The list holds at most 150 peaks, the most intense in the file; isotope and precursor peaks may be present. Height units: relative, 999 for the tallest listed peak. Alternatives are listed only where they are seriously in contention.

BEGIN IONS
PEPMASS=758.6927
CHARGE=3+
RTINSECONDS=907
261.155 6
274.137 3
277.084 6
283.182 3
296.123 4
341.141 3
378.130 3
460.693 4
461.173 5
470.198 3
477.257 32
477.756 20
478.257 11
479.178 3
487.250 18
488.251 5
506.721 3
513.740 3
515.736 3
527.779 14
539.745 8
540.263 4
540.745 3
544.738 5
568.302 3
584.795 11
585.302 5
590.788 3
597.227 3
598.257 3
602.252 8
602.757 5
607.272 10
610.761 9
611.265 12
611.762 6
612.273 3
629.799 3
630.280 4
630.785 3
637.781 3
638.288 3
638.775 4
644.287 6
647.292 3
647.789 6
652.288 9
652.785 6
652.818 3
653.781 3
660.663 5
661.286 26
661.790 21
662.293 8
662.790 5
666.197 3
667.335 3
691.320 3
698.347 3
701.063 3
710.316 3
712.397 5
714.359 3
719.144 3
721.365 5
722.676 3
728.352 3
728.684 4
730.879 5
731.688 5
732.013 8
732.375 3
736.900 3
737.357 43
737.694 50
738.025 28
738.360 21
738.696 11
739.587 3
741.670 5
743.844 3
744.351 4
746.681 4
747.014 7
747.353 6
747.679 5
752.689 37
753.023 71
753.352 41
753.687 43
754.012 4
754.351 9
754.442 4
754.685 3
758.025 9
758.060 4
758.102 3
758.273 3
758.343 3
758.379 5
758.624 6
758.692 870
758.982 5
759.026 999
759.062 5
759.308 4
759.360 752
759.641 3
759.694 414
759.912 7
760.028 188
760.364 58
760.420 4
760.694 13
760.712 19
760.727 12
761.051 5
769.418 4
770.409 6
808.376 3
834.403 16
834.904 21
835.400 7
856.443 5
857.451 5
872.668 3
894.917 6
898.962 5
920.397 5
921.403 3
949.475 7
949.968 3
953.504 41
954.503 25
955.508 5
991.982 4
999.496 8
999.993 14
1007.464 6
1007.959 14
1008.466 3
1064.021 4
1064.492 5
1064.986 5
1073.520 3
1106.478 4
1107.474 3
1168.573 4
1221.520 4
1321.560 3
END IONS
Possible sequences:
1) M(+15.99)ETTKPESWNTPSGPKPENK	99%
Mods: oxidation on M1
Chemical formula: C97H152N26O35S
Theoretical neutral mass: 2273.0634 Da
Explained intensity: 86%
Stretches of unproven order: P6-E7, P15-K16, P17-E18
Ions assigned: 759.026 = p+++ M+1, 758.692 = p+++, 759.360 = p+++ M+2, 759.694 = p+++ M+3, 753.023 = p-NH3+++, 737.694 = p-CH4SO+++ M+1, 737.357 = p-CH4SO+++, 753.687 = p-NH3+++ M+2, 753.352 = p-NH3+++ M+1, 953.504 = y9, 752.689 = p-H2O+++, 477.257 = y9++, 738.025 = p-CH4SO+++ M+2, 661.286 = b11++, 954.503 = y9 M+1, 834.904 = y15++ M+1, 661.790 = b11++ M+1, 738.360 = p-CH4SO+++ M+3, 477.756 = y9++ M+1, 487.250 = y4, 834.403 = y15++, 527.779 = y10++, 999.993 = y18++ M+1, 1007.959 = b18++ M+1, 611.265 = b10++ M+1, 478.257 = y9++ M+2, 584.795 = y11++, 607.272 = b5, 652.288 = b11-H2O++, 610.761 = b10++, 662.293 = b11++ M+2, 999.496 = y18++, 602.252 = b10-NH3++, 835.400 = y15++ M+2, 1007.464 = b18++, 277.084 = b2, 261.155 = y2, 652.785 = b11-H2O++ M+1, 611.762 = b10++ M+2, 602.757 = b10-NH3++ M+1, 662.790 = b11++ M+3, 1064.986 = b19++ M+1, 585.302 = y11++ M+1, 955.508 = y9 M+2, 721.365 = y13++, 461.173 = b4-H2O, 544.738 = b9-H2O++, 1064.492 = b19++, 488.251 = y4 M+1, 920.397 = b8, 712.397 = y6, 856.443 = y8, 769.418 = y7, 1064.021 = y19++, 1168.573 = y11, 1106.478 = b9, 921.403 = b8 M+1, 378.130 = b3, 341.141 = int PEN, 479.178 = b4, 1008.466 = b18++ M+2, 1107.474 = b9 M+1, 1321.560 = b11

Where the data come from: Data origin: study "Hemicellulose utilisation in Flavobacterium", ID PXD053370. The sample analysed here came from Flavobacterium sp. F52. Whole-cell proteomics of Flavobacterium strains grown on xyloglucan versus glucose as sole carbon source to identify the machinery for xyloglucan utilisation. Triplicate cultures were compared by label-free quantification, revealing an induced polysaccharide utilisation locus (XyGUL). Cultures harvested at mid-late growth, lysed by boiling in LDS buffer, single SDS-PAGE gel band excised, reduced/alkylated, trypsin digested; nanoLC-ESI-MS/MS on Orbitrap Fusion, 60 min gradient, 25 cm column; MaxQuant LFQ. Sample details: strain: DSM2064 (UW101); material: whole cells; medium: minimal A medium with xyloglucan. Cleaved with trypsin. Source instrument: Orbitrap Fusion.